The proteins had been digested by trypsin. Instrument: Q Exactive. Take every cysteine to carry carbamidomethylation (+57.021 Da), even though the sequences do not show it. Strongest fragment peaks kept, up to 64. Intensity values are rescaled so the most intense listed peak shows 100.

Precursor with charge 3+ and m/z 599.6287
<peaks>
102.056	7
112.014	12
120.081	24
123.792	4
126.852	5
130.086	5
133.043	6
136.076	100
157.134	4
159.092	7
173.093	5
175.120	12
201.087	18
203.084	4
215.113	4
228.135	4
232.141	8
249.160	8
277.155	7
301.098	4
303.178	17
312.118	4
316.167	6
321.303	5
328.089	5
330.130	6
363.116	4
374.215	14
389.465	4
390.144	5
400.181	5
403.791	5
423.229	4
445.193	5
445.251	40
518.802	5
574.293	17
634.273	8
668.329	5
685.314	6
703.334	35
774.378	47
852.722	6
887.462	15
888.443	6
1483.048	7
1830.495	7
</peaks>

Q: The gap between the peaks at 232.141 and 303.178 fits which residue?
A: The residue mass of alanine (A) is 71.037, which matches the gap of 71.037.

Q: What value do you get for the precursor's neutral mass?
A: Subtract 1.00728 from the m/z and multiply the result by 3: 1795.864 Da.

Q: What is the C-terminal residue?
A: Arginine, R.

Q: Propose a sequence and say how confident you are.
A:
1) ASCAMLIYLAEEAAAGR 0.99

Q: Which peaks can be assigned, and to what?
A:
136.076	imm Y
774.378	y8
445.251	y5
703.334	y7
201.087	int AE
303.178	y3
574.293	y6
887.462	y9
374.215	y4
175.120	y1
249.160	int IY-CO
634.273	b6
232.141	y2
102.056	imm E
277.155	int IY
133.043	imm C(cam)
685.314	y7-H2O
316.167	int AML
330.130	int AEE
390.144	b4
173.093	int AE-CO
312.118	int AEE-H2O
363.116	int CAM
301.098	b3-H2O
215.113	y2-NH3
203.084	int AM

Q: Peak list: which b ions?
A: b4 and b6.

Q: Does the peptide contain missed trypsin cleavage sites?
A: Missed cleavages: none.

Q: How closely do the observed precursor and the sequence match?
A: Calculated m/z 599.6272 implies an error of +2.5 ppm.